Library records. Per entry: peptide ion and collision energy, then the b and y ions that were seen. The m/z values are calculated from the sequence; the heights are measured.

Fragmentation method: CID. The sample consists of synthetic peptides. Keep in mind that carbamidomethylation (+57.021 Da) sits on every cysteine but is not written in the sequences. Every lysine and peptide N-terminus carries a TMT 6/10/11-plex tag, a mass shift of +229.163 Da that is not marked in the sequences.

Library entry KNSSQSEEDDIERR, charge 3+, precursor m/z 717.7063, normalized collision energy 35
287.18 | 14 "y4++"
331.22 | 15 "y2"
344.69 | 17 "y5++"
351.24 | 1 "b2++"
394.76 | 1 "b3++"
402.20 | 6 "y6++"
438.27 | 5 "b4++"
460.26 | 2 "y3"
466.73 | 5 "y7++"
502.30 | 9 "b5++"
531.25 | 2 "y8++"
545.82 | 5 "b6++"
573.35 | 19 "y4"
574.76 | 8 "y9++"
587.43 | 5 "b1"
610.34 | 14 "b7++"
638.79 | 1 "y10++"
674.86 | 21 "b8++"
682.31 | 8 "y11++"
688.37 | 27 "y5"
701.47 | 13 "b2"
732.37 | 60 "b9++"
782.85 | 4 "y13++"
788.50 | 2 "b3"
789.89 | 100 "b10++"
803.40 | 2 "y6"
846.43 | 14 "b11++"
875.54 | 2 "b4"
910.95 | 78 "b12++"
932.44 | 2 "y7"
989.00 | 61 "b13++"
1003.59 | 5 "b5"
1219.67 | 5 "b7"
1348.71 | 4 "b8"
1463.74 | 9 "b9"
1578.76 | 5 "b10"
1820.89 | 1 "b12"

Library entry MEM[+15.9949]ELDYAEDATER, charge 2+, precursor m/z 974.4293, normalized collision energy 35
361.21 | 6 "b1"
405.21 | 2 "y3"
476.25 | 50 "y4"
477.71 | 3 "y8++"
490.25 | 14 "b2"
591.27 | 15 "y5"
591.77 | 3 "y10++"
637.29 | 2 "b3"
720.32 | 4 "y6"
729.81 | 1 "y12++"
766.33 | 10 "b4"
791.35 | 8 "y7"
794.33 | 2 "y13++"
879.42 | 9 "b5"
954.42 | 100 "y8"
994.44 | 53 "b6"
1069.44 | 9 "y9"
1157.51 | 9 "b7"
1182.53 | 14 "y10"
1228.54 | 5 "b8"
1311.57 | 6 "y11"
1357.59 | 13 "b9"
1458.61 | 10 "y12"
1472.61 | 41 "b10"
1543.65 | 4 "b11"
1587.65 | 3 "y13"
1644.70 | 1 "b12"
1773.74 | 9 "b13"

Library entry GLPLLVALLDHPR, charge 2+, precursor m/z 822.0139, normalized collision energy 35
272.17 | 7 "y2"
287.19 | 13 "b1"
400.28 | 35 "b2"
409.23 | 100 "y3"
497.33 | 2 "b3"
524.26 | 3 "y4"
610.41 | 13 "b4"
637.34 | 4 "y5"
678.92 | 1 "y12++"
686.43 | 8 "b11++"
723.50 | 38 "b5"
734.96 | 3 "b12++"
750.43 | 7 "y6"
893.60 | 13 "b7"
920.53 | 11 "y8"
1006.69 | 10 "b8"
1033.62 | 7 "y9"
1119.77 | 7 "b9"
1146.70 | 2 "y10"
1234.80 | 84 "b10"
1243.75 | 62 "y11"
1356.84 | 3 "y12"
1371.86 | 5 "b11"
1468.91 | 2 "b12"

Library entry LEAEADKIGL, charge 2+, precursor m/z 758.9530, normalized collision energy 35
343.25 | 10 "b1"
472.30 | 14 "b2"
487.79 | 1 "y7++"
523.31 | 2 "y8++"
543.33 | 10 "b3"
587.83 | 4 "y9++"
608.35 | 32 "b7++"
659.47 | 45 "y4"
664.89 | 56 "b8++"
672.38 | 13 "b4"
693.41 | 100 "b9++"
743.41 | 10 "b5"
774.49 | 4 "y5"
845.53 | 13 "y6"
858.44 | 49 "b6"
974.57 | 5 "y7"
1045.61 | 15 "y8"
1174.65 | 11 "y9"

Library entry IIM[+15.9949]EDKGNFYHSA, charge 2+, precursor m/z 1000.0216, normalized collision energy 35
314.15 | 9 "y3"
343.25 | 11 "b1"
369.66 | 1 "y6++"
456.34 | 11 "b2"
477.21 | 5 "y4"
576.80 | 1 "y8++"
603.37 | 5 "b3"
624.28 | 6 "y5"
688.39 | 6 "b8++"
698.84 | 4 "y10++"
732.42 | 11 "b4"
738.32 | 5 "y6"
761.92 | 16 "b9++"
772.36 | 2 "y11++"
795.34 | 10 "y7"
828.90 | 11 "y12++"
843.45 | 26 "b10++"
847.44 | 91 "b5"
911.98 | 99 "b11++"
955.50 | 65 "b12++"
1152.60 | 100 "y8"
1204.70 | 8 "b6"
1261.72 | 4 "b7"
1267.63 | 18 "y9"
1375.77 | 6 "b8"
1396.67 | 10 "y10"
1522.83 | 11 "b9"
1543.70 | 9 "y11"
1656.79 | 11 "y12"
1685.90 | 22 "b10"
1822.96 | 1 "b11"

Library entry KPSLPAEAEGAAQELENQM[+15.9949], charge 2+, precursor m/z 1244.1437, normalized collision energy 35
408.15 | 3 "y3"
537.20 | 2 "y4"
587.43 | 100 "b1"
650.28 | 5 "y5"
684.48 | 1 "b2"
691.41 | 6 "b9++"
719.92 | 14 "b10++"
755.44 | 22 "b11++"
771.51 | 11 "b3"
779.32 | 3 "y6"
790.96 | 12 "b12++"
854.99 | 17 "b13++"
884.60 | 60 "b4"
907.38 | 4 "y7"
919.51 | 32 "b14++"
976.05 | 21 "b15++"
978.42 | 4 "y8"
981.65 | 2 "b5"
1040.57 | 32 "b16++"
1049.46 | 3 "y9"
1052.69 | 16 "b6"
1097.59 | 25 "b17++"
1106.48 | 26 "y10"
1161.62 | 30 "b18++"
1181.73 | 38 "b7"
1252.77 | 19 "b8"
1306.56 | 5 "y12"
1381.81 | 46 "b9"
1435.60 | 1 "y13"
1438.83 | 16 "b10"
1509.87 | 34 "b11"
1580.90 | 30 "b12"
1603.69 | 19 "y15"
1708.96 | 20 "b13"
1716.77 | 2 "y16"
1838.01 | 24 "b14"
1900.86 | 23 "y18"
1951.09 | 10 "b15"